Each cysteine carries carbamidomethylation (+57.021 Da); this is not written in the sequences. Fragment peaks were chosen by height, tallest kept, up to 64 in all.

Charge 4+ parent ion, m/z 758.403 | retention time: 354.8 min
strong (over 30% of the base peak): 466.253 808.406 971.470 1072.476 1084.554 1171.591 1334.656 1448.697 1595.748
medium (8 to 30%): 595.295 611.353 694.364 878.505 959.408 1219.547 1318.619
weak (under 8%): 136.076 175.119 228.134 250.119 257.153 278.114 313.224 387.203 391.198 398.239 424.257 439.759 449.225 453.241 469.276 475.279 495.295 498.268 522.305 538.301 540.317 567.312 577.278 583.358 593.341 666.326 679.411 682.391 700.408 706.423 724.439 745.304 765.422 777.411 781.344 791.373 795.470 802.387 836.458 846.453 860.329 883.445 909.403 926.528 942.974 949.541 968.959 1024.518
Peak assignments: 175.119 y1; 466.253 y4; 595.295 y5; 694.364 y6; 808.406 y7; 971.470 y8; 1084.554 y9; 1171.591 y10; 391.198 y10+++; 1334.656 y11; 1448.697 y12; 1595.748 y13; 883.445 y15++; 228.134 b3; 398.239 b5; 469.276 b6; 540.317 b7; 611.353 b8; 724.439 b9; 795.470 b10; 449.225 y4-NH3; 577.278 y5-H2O; 791.373 y7-NH3; 522.305 b7-H2O; 593.341 b8-H2O; 706.423 b9-H2O; 878.505 b11-H2O; 949.541 b12-H2O; 583.358 a8; 250.119 int. NY-CO; 278.114 int. NY; 136.076 immonium Y
Proposed sequence: LGGLGAAALATAAGGIGLFNYSLYNVEPGHR 0.99
PTMs: none; Theoretical neutral mass: 3029.5723 Da; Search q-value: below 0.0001; Measured neutral mass: 3029.583 Da; Order taken from the database: L1-G3, L4-G5, T11-I16, G17-L18, P28-H30

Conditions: Species in the dataset: Homo sapiens and Toxoplasma gondii RH. The sample: strain: RH AP2XII-1 mAID / AP2XI-2 mAID; material: infected human foreskin fibroblast cells; genotype: AP2XII-1 and AP2XI-2 conditional double knockdown (auxin-inducible degron); treatment: indole-3-acetic acid (AP2 depletion); time: 48 h; medium: DMEM with 10% fetal bovine serum. Enzymatic digestion was performed using trypsin. Spectra from Q Exactive HF.